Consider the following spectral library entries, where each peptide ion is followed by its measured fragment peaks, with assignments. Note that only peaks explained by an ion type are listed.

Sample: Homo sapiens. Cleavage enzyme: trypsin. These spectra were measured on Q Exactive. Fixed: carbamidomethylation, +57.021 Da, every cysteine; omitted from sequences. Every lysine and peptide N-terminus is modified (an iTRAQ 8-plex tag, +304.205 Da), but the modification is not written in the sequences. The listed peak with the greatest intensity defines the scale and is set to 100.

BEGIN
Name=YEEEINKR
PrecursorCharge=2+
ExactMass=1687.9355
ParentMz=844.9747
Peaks
112.087=15%[immonium R-NH3] 136.075=26%[immonium Y] 158.093=18%[y1-NH3] 175.119=78%[y1] 305.211=72%[cleaved tag]
440.281=50%[a1] 468.276=100%[b1] 569.322=14%[a2] 597.317=45%[b2] 607.420=14%[y2]
704.440=15%[y3-NH3] 721.460=21%[y3] 726.357=38%[b3] 834.550=42%[y4] 835.969=16%[precursor-H2O²⁺]
836.455=26%[precursor-NH3²⁺] 855.402=43%[b4] 963.596=45%[y5] 968.497=17%[b5] 1075.610=7%[y6-NH3]
1092.633=47%[y6] 1203.657=9%[y7-H2O] 1221.672=71%[y7]
END
Certainty: 0.99

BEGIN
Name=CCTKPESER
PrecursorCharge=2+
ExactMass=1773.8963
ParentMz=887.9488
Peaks
112.087=17%[immonium R-NH3] 157.109=8%[y1-H2O] 158.093=12%[y1-NH3] 175.119=91%[y1] 304.160=5%[y2]
373.185=6%[y3-H2O] 391.195=56%[y3] 437.242=15%[a1] 465.237=43%[b1] 579.808=5%[b4²⁺]
597.280=6%[a2] 600.263=8%[y5-NH3] 617.289=100%[y5] 625.273=13%[b2] 726.318=5%[b3]
879.437=14%[precursor-NH3²⁺] 1049.584=14%[y6] 1150.626=15%[y7] 1158.613=15%[b4] 1310.664=30%[y8]
END
Certainty: 0.99

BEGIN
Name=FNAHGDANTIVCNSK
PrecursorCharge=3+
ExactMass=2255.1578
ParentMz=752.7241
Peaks
110.072=58%[immonium H] 133.043=8%[immonium C(cam)] 186.086=3%[int NA] 187.143=5%[int TI-CO] 195.088=3%[int HG]
198.087=5%[int NT-H2O] 215.138=4%[int TI] 216.098=4%[int NT] 260.106=5%[int VC] 275.081=7%[int CN]
310.115=6%[int HGD] 362.113=3%[int CNS] 381.152=4%[int AHGD] 387.712=20%[b4²⁺] 398.203=3%[y4-NH3²⁺]
416.225=12%[b5²⁺] 424.280=4%[a1] 451.315=24%[y1] 452.274=16%[b1] 464.727=5%[b6-H2O²⁺]
473.736=88%[b6²⁺] 509.255=40%[b7²⁺] 520.339=3%[y2-H2O] 538.346=28%[y2] 557.275=6%[b8-H2O²⁺]
557.766=8%[b8-NH3²⁺] 566.279=50%[b8²⁺] 607.795=100%[b9-H2O²⁺] 609.370=12%[a3] 616.800=28%[b9²⁺]
635.364=5%[y3-NH3] 637.357=58%[b3] 652.391=22%[y3] 664.333=4%[b10-H2O²⁺] 673.346=3%[b10²⁺]
746.421=10%[a4] 774.415=21%[b4] 795.393=6%[y4-NH3] 812.419=29%[y4] 814.416=3%[b5-NH3]
831.438=4%[b5] 894.468=3%[y5-NH3] 911.494=24%[y5] 946.465=10%[b6] 1017.506=6%[b7]
1024.581=4%[y6] 1131.545=5%[b8] 1214.582=3%[b9-H2O]
END
Certainty: 0.99

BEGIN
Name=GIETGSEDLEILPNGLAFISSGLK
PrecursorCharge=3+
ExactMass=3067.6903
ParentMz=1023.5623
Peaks
102.056=13%[immonium E] 269.125=63%[int PNG] 305.210=46%[cleaved tag] 362.228=22%[b1] 382.208=28%[int LPNG]
451.315=100%[y1] 453.247=16%[int PNGLA] 475.316=35%[b2] 564.401=22%[y2] 600.315=18%[int PNGLAF]
604.362=38%[b3] 621.423=28%[y3] 705.403=21%[b4] 708.453=29%[y4] 762.425=17%[b5]
795.486=66%[y5] 908.571=32%[y6] 978.502=24%[b7] 1055.640=27%[y7] 1093.527=64%[b8]
1126.667=18%[y8] 1206.600=19%[b9] 1335.650=49%[b10] 1448.734=16%[b11] 1507.870=13%[y12]
1561.796=13%[b12]
END
Certainty: 0.99

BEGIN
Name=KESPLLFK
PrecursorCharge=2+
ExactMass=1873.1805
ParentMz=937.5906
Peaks
305.209=46%[cleaved tag] 451.315=100%[y1] 525.819=6%[b4²⁺] 582.362=49%[b5²⁺] 598.385=35%[y2]
638.904=21%[b6²⁺] 711.464=17%[y3] 737.507=63%[b1] 866.547=34%[b2] 921.603=22%[y5]
935.578=22%[b3-H2O] 953.576=15%[b3] 1008.633=17%[y6] 1119.652=15%[y7-H2O] 1137.676=16%[y7]
1163.720=6%[b5] 1276.802=11%[b6] 1423.856=6%[b7]
END
Certainty: 0.99